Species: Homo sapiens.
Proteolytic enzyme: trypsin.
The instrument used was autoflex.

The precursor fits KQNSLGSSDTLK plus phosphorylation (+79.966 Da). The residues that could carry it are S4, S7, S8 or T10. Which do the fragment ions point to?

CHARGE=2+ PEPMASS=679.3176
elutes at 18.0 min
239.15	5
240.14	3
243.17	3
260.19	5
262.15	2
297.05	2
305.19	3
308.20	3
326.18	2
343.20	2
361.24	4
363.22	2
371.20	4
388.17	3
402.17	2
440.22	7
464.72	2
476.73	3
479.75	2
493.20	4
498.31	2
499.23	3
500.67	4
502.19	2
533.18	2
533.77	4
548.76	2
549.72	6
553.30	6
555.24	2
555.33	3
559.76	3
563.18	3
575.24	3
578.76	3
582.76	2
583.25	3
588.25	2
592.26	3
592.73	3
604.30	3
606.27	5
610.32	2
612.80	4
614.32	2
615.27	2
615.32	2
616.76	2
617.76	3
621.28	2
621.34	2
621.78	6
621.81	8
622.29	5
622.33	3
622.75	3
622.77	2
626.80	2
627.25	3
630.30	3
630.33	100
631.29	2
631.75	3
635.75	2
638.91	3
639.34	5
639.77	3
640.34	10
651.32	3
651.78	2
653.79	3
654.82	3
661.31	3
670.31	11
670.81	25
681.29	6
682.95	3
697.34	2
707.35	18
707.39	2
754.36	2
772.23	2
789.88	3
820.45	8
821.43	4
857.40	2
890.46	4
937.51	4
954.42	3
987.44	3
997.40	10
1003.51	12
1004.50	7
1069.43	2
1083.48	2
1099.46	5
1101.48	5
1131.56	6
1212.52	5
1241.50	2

y7 at 707.35 and y8 at 820.45 will fit S4 but will not fit S7. Checked against y7 at 707.35 and y8 at 820.45: S4 fits, no fit for S8. Take y7 at 707.35, y8 at 820.45 and b9 at 997.40: this evidence fits S4 and not T10. The position is S4, as in KQNS(ph)LGSSDTLK.

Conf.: confident, 99%
Marked peaks: 260.19: y2; 361.24: y3; 707.35: y7; 820.45: y8; 987.44: y9; 1101.48: y10; 615.27: y11++; 371.20: b3; 997.40: b9; 549.72: b10++; 606.27: b11++; 243.17: y2-NH3; 1003.51: y10-H3PO4; 1083.48: y10-H2O; 1131.56: y11-H3PO4; 1212.52: y11-NH3; 239.15: b2-H2O; 240.14: b2-NH3; 440.22: b4-H3PO4; 553.30: b5-H3PO4; 343.20: a3; 630.33: parent-H3PO4++; 670.31: parent-H2O++; 670.81: parent-NH3++